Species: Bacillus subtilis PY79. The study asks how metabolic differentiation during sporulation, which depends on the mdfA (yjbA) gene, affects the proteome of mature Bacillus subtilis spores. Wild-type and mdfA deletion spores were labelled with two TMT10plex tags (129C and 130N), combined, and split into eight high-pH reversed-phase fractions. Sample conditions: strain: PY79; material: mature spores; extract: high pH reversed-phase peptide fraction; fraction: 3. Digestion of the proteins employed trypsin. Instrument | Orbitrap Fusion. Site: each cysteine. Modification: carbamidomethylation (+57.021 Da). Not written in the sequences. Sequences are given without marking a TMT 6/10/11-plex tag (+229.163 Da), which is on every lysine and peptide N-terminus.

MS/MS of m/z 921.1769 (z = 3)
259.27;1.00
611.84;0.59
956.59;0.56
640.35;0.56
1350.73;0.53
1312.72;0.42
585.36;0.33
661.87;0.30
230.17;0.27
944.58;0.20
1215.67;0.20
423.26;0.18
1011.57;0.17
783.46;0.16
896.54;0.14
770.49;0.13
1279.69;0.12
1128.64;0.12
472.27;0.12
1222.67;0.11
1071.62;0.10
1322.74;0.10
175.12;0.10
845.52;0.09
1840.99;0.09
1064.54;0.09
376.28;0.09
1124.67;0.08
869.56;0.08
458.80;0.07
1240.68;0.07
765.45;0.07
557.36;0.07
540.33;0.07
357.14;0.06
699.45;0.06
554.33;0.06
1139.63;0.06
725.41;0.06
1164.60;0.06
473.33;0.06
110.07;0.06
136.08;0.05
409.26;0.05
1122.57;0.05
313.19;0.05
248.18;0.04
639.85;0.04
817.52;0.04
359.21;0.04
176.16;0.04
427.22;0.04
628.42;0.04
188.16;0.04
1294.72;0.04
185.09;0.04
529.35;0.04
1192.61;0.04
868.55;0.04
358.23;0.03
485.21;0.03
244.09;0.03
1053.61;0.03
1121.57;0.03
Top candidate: EKEVYDGAVPSGN[Deamidated]SVAAVQLLR
Confidence: confident
Other candidates: none in contention
Chemical formula: C116[13C]8H203N29[15N]2O39; Theoretical neutral mass: 2760.5064 Da; Precursor error: +0.9 ppm; Intensity explained: 58%; Backbone bonds with an ion: 18 of 21; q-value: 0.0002; Species: Bacillus subtilis; Observed mass: 2760.509 Da
Fragment matches: 136.08 = imm(Y) | 175.12 = y1 | 185.09 = internal PS | 230.17 = tag ion | 244.09 = internal DGA | 357.14 = internal PSGN[Deamidated] | 359.21 = b1 | 423.26 = b3^2 | 529.35 = y4 | 554.33 = b5^2 | 611.84 = b6^2 | 628.42 = y5 | 640.35 = b7^2 | 699.45 = y6 | 725.41 = b9^2 | 770.49 = y7 | 817.52 = a3 | 845.52 = b3 | 869.56 = y8 | 944.58 = b4 | 956.59 = y9 | 1053.61 = y10-H2O | 1071.62 = y10 | 1128.64 = y11 | 1215.67 = y12 | 1222.67 = b6 | 1279.69 = b7 | 1294.72 = y13-H2O | 1312.72 = y13 | 1322.74 = a8 | 1350.73 = b8